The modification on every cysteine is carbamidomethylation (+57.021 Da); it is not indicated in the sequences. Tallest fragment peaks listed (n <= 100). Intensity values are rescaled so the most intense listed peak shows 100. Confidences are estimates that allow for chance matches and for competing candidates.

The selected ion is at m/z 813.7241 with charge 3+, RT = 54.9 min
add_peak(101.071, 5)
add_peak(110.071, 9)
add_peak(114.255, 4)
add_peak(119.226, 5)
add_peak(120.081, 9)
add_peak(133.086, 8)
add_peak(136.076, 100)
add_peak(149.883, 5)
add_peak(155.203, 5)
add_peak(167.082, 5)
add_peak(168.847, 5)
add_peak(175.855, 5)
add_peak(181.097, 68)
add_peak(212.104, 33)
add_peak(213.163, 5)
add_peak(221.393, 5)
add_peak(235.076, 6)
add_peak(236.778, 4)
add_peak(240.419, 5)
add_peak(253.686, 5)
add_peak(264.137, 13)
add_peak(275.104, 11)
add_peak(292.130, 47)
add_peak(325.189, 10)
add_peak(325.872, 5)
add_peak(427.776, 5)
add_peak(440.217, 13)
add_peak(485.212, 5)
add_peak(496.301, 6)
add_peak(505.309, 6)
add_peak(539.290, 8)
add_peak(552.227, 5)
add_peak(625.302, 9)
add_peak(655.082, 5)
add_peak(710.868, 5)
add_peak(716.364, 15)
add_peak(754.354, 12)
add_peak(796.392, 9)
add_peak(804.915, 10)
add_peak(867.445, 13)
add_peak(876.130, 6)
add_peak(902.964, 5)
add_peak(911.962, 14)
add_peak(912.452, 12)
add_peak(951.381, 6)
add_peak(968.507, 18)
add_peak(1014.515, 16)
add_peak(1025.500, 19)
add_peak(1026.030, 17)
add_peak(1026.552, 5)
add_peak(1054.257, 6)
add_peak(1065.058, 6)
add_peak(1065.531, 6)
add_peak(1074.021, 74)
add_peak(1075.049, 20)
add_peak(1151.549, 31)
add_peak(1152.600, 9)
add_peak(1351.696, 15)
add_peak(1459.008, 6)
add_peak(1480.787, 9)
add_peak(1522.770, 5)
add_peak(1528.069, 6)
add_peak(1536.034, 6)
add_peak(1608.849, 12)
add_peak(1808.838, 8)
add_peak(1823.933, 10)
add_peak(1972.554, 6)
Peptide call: YQPNIDVQESIHFLESEFSR selected as M+1
Confidence in the match: tentative, 60%
Also possible: other - tentative, 40%
Neutral mass: 2438.150 Da (M+1 peak)
Peak labels: 101.071 [imm Q], 110.071 [imm H], 120.081 [imm F], 136.076 [imm Y], 264.137 [a2], 275.104 [b2-NH3], 292.130 [b2], 325.189 [int. PNI], 440.217 [int. PNID], 485.212 [b4-H2O], 625.302 [y5], 1025.500 [y17^2+], 1074.021 [y18^2+], 1151.549 [y9]

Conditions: Species of origin: Homo sapiens. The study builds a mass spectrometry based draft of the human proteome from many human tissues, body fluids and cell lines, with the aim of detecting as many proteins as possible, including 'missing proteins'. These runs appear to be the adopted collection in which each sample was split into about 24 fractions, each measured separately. Digestion: trypsin. Fragmentation was done with HCD.